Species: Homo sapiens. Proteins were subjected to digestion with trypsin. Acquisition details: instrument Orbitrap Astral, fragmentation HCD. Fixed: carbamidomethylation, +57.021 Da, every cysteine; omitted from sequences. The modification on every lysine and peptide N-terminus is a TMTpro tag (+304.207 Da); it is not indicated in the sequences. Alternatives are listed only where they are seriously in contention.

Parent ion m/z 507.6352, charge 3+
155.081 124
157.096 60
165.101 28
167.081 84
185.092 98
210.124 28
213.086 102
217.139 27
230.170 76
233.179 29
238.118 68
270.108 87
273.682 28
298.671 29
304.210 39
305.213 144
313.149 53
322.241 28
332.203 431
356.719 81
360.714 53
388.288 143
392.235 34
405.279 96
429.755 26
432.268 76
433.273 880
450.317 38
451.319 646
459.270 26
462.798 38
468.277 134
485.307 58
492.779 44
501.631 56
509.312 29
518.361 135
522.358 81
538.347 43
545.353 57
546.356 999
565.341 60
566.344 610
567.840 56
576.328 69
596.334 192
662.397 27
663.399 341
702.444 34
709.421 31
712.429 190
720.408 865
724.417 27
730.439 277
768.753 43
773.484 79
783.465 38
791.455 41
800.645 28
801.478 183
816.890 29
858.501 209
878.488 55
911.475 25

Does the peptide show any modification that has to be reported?
No modifications to list.

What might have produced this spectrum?
QLPSAGPDK (confidence 99%)

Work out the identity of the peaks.
int(GP)	155.081
int(PS-CO)	157.096
int(PS-H2O)	167.081
int(PS)	185.092
int(PD)	213.086
int(GPD)	270.108
tag ion	305.213
int(PSAG)	313.149
y3++	332.203
y4++	360.714
a1+	405.279
b1+	433.273
y1+	451.319
precursor-H2O+++	501.631
a2+	518.361
b2+	546.356
y2+	566.344
y3+	663.399
a4+	702.444
b4-H2O+	712.429
b4+	730.439
a5+	773.484
b5-H2O+	783.465
y5+	791.455
b5+	801.478
b6+	858.501
y6+	878.488

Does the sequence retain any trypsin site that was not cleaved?
None present.